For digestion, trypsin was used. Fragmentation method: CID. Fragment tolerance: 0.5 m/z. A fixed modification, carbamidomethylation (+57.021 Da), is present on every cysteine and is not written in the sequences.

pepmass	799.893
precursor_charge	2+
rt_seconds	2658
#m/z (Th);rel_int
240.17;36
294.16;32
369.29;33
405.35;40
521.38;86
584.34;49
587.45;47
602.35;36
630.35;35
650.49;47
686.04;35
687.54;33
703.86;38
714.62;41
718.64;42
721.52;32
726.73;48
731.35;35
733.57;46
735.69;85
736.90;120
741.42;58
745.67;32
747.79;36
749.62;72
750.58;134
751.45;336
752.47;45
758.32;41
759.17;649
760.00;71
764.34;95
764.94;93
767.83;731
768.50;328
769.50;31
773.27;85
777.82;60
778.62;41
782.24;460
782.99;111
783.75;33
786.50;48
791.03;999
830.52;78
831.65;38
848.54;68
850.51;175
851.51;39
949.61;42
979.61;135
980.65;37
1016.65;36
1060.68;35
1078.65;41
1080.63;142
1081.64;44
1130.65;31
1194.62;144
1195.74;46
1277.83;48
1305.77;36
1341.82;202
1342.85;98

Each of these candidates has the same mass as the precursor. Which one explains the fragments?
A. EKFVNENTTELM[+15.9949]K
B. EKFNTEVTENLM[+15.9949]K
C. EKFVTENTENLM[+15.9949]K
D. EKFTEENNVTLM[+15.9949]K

B - EKFNTEVTENLM[+15.9949]K.

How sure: 99%
Annotation: 240.17 (b2-H2O+) | 294.16 (y2+) | 405.35 (b3+) | 521.38 (y4+) | 602.35 (b5-H2O+) | 650.49 (y5+) | 721.52 (a6+) | 731.35 (b6-H2O+) | 735.69 (y12++) | 751.45 (y6+) | 752.47 (y6+ isotope) | 791.03 (precursor-H2O++) | 830.52 (b7-H2O+) | 831.65 (b7-H2O+ isotope) | 848.54 (b7+) | 850.51 (y7+) | 851.51 (y7+ isotope) | 949.61 (b8+) | 979.61 (y8+) | 980.65 (y8+ isotope) | 1060.68 (b9-H2O+) | 1078.65 (b9+) | 1080.63 (y9+) | 1081.64 (y9+ isotope) | 1194.62 (y10+) | 1195.74 (y10+ isotope) | 1277.83 (a11+) | 1305.77 (b11+) | 1341.82 (y11+) | 1342.85 (y11+ isotope)